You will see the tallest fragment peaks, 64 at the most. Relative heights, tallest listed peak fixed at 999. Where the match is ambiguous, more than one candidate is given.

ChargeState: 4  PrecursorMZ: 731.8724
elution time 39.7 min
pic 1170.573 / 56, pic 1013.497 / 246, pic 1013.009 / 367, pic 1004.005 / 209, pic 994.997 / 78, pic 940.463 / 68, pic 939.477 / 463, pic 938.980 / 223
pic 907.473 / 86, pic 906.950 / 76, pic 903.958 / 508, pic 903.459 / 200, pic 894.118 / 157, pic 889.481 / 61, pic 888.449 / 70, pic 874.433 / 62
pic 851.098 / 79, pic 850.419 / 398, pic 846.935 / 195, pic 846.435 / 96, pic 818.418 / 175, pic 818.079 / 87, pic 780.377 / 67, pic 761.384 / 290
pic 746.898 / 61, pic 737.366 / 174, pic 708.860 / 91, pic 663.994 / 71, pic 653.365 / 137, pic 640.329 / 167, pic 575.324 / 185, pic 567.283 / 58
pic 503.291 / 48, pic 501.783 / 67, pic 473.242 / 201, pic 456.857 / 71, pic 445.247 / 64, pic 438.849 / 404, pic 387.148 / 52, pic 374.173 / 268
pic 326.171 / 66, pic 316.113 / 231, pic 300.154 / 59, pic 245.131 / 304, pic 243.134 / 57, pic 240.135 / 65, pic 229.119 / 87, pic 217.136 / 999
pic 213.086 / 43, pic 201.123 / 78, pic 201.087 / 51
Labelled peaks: y5 at 575.324 | y7 at 761.384 | y8 at 889.481 | y8(2+) at 445.247 | y9(2+) at 501.783 | y13(2+) at 708.860 | y14(2+) at 737.366 | y16(2+) at 850.419 | y16(3+) at 567.283 | y17(2+) at 906.950 | y19(2+) at 1013.009 | y22(3+) at 780.377 | y23(3+) at 818.079 | y24(3+) at 851.098 | y25(3+) at 894.118 | b2 at 245.131 | b3 at 374.173 | b4 at 473.242 | b16(2+) at 846.935 | y19-H2O(2+) at 1004.005 | a2 at 217.136 | internal EV-CO at 201.123 | internal PD at 213.086 | internal EV at 229.119 | internal IE at 243.134 | internal LGE at 300.154 | internal PDL at 326.171 | y23(3+)+i at 818.418
Best hit: MIEVLGEKPDLPEGPSDDLKADASNRK (toss-up, 50%); or MIEVLGEKPDLPEGPSDDIKADASNRK (toss-up, 50%)
Leucine and isoleucine cannot be told apart here.
Neutral mass: 2923.460 Da

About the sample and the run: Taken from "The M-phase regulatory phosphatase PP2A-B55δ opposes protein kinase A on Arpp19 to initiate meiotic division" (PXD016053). The sample material stems from Xenopus laevis. The peptides come from proteins digested with trypsin. The data come from Q Exactive Plus.